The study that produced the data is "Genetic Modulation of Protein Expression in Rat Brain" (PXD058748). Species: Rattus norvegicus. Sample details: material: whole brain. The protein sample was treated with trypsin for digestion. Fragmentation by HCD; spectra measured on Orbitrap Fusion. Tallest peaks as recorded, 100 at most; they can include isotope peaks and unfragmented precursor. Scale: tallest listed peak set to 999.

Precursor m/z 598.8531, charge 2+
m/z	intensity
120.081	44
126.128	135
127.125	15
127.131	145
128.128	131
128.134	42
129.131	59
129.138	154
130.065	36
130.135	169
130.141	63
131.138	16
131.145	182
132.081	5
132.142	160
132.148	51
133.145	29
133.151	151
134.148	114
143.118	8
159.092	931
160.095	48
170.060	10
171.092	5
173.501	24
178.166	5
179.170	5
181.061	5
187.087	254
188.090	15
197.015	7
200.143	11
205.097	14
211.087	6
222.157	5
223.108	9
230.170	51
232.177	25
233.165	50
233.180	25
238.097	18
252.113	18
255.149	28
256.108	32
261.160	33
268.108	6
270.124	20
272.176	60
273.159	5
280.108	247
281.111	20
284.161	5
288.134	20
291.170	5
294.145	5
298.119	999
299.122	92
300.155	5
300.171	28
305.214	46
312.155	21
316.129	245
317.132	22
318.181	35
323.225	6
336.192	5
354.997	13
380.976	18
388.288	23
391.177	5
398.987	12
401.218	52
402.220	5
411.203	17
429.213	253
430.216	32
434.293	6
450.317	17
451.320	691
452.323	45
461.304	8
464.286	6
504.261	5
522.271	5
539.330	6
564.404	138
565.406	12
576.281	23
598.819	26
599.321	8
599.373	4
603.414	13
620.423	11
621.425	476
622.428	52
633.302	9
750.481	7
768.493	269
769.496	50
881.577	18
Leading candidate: (+42.01)-SWLFGIK(+304.21) (confident)
PTMs: acetylation on the N-terminus and a TMTpro tag on K7 | Error: -0.8 ppm | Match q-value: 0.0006 | Protein match: ATPase family AAA domain-containing protein 3A (Atad3a, Q3KRE0) | Position in protein: 2-8 | Protein's organism: Rattus norvegicus | Residues the ladder does not order: S1-W2
Fragment annotation: 120.081 is immonium F; 126.128 is tag reporter; 127.125 is tag reporter; 127.131 is tag reporter; 128.128 is tag reporter; 128.134 is tag reporter; 129.131 is tag reporter; 129.138 is tag reporter; 130.135 is tag reporter; 130.141 is tag reporter; 131.138 is tag reporter; 131.145 is tag reporter; 132.142 is tag reporter; 132.148 is tag reporter; 133.145 is tag reporter; 133.151 is tag reporter; 134.148 is tag reporter; 159.092 is immonium W; 160.095 is immonium W M+1; 205.097 is internal-FG; 233.165 is internal-LF-CO; 261.160 is internal-LF; 272.176 is internal-WL-CO; 288.134 is a2; 298.119 is b2-H2O; 299.122 is b2-H2O M+1; 300.171 is internal-WL; 305.214 is cleaved tag; 316.129 is b2; 317.132 is b2 M+1; 318.181 is internal-LFG; 401.218 is a3; 402.220 is a3 M+1; 411.203 is b3-H2O; 429.213 is b3; 430.216 is b3 M+1; 434.293 is y1-NH3; 451.320 is y1; 452.323 is y1 M+1; 504.261 is internal-WLFG; 564.404 is y2; 565.406 is y2 M+1; 576.281 is b4; 603.414 is y3-H2O; 621.425 is y3; 622.428 is y3 M+1; 633.302 is b5; 750.481 is y4-H2O; 768.493 is y4; 769.496 is y4 M+1; 881.577 is y5